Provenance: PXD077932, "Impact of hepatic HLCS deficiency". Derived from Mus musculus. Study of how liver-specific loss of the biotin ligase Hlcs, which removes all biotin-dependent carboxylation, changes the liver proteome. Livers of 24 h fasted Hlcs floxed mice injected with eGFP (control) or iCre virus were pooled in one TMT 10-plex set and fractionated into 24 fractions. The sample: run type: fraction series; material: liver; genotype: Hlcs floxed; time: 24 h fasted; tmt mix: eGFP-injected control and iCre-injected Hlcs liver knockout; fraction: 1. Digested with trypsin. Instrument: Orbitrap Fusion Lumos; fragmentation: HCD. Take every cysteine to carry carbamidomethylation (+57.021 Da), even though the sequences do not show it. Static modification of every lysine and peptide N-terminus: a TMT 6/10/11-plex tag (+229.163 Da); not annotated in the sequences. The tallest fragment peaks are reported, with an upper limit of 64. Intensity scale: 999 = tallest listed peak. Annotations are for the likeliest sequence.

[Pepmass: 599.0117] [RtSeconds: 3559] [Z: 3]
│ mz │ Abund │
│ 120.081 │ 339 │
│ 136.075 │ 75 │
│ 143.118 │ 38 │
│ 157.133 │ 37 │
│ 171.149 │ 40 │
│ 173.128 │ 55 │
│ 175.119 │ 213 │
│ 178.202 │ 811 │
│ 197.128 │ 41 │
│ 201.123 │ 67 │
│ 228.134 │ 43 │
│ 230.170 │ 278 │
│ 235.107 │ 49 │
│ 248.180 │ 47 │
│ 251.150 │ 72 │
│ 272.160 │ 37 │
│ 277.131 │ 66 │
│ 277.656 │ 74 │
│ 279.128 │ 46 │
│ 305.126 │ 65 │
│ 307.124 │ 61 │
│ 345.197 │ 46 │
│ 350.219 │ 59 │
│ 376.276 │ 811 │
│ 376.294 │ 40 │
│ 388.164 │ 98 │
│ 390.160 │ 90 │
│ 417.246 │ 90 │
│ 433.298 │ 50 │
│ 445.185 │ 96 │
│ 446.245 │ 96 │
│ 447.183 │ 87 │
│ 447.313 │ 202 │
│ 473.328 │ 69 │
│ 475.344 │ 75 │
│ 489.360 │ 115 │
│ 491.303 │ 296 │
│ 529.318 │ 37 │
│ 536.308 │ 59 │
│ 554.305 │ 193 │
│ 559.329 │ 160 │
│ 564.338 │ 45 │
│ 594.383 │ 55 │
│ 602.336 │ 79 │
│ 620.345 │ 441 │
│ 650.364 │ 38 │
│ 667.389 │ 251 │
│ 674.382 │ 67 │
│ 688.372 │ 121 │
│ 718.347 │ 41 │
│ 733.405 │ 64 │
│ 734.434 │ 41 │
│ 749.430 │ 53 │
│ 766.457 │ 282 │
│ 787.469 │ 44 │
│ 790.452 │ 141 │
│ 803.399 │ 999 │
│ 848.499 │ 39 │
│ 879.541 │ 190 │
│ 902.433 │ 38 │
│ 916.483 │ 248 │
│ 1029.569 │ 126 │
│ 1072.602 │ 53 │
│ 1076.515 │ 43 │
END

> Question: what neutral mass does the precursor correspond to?
The expression (m/z − 1.00728) × 3 evaluates to 1794.013 Da.

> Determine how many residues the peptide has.
It contains 13 residues.

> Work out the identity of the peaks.
175.119,y(1) +R
417.246,y(3) +LE
554.305,y(4) +H
277.656,y(4)++
667.389,y(5) +L
766.457,y(6) +V
879.541,y(7) +L
345.197,b(1) +D
446.245,b(2) +T
559.329,b(3) +I
688.372,b(4) +E
803.399,b(5) +D
916.483,b(6) +I
1029.569,b(7) +L
650.364,y(5)-NH3
749.430,y(6)-NH3
350.219,int VLH
230.170,intact tag

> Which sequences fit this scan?
DTIEDILVLHLER
Assignment confidence: very strong

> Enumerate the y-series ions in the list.
y1, y3, y4, y5, y6 and y7.

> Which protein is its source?
Type II inositol 1,4,5-trisphosphate 5-phosphatase (Inpp5b, Q8K337), residues 755 to 767.

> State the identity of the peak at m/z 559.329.
At m/z 559.329 the ion is b(3), which denotes the first 3 residues (DTI), charge 1+.

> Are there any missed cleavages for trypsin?
Count: 0.